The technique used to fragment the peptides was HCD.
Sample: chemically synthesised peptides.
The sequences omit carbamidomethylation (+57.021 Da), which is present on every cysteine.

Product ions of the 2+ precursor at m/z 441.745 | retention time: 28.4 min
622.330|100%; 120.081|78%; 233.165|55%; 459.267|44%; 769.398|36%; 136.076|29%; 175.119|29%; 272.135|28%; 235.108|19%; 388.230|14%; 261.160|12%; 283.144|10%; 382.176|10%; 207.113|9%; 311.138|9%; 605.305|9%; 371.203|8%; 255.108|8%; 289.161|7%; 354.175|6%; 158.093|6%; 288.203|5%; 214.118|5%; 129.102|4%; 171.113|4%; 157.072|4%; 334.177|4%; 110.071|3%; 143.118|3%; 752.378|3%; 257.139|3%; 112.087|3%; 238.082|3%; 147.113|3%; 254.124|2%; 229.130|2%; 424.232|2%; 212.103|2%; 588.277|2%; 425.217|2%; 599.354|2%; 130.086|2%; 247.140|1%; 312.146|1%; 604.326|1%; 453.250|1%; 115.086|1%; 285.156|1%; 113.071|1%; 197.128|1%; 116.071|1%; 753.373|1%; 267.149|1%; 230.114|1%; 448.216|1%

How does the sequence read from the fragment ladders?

From precursor m/z 441.745 and charge 2+, the neutral mass comes to 881.475 Da.

From the C-terminus, the y series, with water plus one proton (19.018) as its origin:
y1 175.119: +156.101 = R
y2 289.161: +114.042 = N
y3 388.230: +99.069 = V
y4 459.267: +71.037 = A
y5 622.330: +163.063 = Y
y6 769.398: +147.068 = F
The whole peptide (MH+) lies 113.08 above the last y ion, matching L/I

The assignment is IFYAVNR, and calculation gives its mass as 881.476 Da. Telling L from I takes more than these masses.

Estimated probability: 0.99
Annotated peaks:
y1 175.119
y2 289.161
y3 388.230
y4 459.267
y5 622.330
y6 769.398
b2 261.160
y1-NH3 158.093
y2-NH3 272.135
y3-NH3 371.203
y5-NH3 605.305
y6-NH3 752.378
a2 233.165
int. AV-CO 143.118
int. AV 171.113
int. YA-CO 207.113
int. VN 214.118
int. YA 235.108
int. FY-CO 283.144
int. AVN 285.156
int. FY 311.138
int. YAV 334.177
int. FYA 382.176
int. YAVN 448.216
imm(R-NH3) 112.087
imm(F) 120.081
imm(Y) 136.076